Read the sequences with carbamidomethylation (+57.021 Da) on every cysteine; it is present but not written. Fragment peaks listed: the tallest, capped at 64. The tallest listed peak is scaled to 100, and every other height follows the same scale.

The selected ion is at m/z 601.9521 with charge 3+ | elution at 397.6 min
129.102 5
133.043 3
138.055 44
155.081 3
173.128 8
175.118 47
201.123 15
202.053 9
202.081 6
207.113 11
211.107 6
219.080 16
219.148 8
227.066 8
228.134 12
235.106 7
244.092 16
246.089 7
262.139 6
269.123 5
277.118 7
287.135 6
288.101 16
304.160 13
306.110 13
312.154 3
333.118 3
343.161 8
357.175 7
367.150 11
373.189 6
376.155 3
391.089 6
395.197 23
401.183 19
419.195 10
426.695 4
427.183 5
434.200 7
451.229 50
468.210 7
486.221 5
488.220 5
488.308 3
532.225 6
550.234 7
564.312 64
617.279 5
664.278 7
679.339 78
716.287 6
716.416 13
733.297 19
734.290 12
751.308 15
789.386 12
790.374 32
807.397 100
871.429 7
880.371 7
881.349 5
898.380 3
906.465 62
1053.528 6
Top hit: AM[Oxidation]SIMNSFVQDIFER [99%]
Modified residues: oxidation on M2; Calculated mass: 1802.8331 Da; Error: +0.7 ppm; Bonds covered: 13 of 14; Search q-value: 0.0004
Assignments:
y1 175.12
y2 304.16
y3 451.23
y4 564.31
y5 679.34
y6 807.40
y7 906.47
y8 1053.53
b2 219.08
b3 306.11
b4 419.20
b5 550.23
b6 664.28
b7 751.31
b8 898.38
y2-NH3 287.14
y3-NH3 434.20
y6-H2O 789.39
y6-NH3 790.37
y6-H2O²⁺ 395.20
b2-CH4SO 155.08
b3-H2O 288.10
b4-H2O 401.18
b5-H2O 532.23
b7-H2O 733.30
b8-H2O 880.37
b8-NH3 881.35
SI-CO internal 173.13
SI internal 201.12
NS internal 202.08
SF-CO internal 207.11
VQ internal 228.13
SF internal 235.11
QD internal 244.09
MN internal 246.09
FE internal 277.12
VQD internal 343.16
QDI internal 357.18

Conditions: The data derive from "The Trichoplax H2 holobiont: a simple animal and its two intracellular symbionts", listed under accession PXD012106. The biological material was derived from Trichoplax sp. H2. Conditions of this sample: material: whole animals. Enzyme used for proteolysis: trypsin. Instrument = Q Exactive; fragmentation = HCD.